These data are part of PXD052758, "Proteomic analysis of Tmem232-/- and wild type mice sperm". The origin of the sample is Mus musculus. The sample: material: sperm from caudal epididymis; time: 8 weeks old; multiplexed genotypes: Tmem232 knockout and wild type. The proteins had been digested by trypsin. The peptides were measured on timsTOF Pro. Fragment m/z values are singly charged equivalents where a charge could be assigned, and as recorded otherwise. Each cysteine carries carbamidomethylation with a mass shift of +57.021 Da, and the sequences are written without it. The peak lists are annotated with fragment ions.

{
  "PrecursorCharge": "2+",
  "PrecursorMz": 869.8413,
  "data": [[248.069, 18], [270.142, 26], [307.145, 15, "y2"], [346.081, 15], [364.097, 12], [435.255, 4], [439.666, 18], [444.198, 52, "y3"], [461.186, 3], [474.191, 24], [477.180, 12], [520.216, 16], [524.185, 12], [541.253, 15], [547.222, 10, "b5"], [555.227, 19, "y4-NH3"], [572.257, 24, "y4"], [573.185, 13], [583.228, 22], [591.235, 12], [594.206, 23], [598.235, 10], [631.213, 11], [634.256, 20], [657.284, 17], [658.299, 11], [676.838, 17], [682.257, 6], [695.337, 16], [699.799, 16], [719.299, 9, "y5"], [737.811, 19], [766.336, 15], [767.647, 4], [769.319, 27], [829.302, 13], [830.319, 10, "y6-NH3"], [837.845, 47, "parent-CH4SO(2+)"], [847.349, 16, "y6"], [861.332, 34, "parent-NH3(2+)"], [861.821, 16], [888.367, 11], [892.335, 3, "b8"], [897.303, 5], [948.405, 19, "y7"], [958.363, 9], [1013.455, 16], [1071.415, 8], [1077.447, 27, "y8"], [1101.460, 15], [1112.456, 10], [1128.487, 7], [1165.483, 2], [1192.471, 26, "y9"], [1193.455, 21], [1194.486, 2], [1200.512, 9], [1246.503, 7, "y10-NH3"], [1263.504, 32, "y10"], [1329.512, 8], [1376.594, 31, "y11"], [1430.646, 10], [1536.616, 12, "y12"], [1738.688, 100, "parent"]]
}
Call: DSCLADETQM(+15.99)QHCK
Certainty: 0.99
Formula: C66H107N21O28S3
Monoisotopic mass: 1737.6757 Da
Mass error: -4.4 ppm
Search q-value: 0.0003
Precursor neutral mass: 1737.668 Da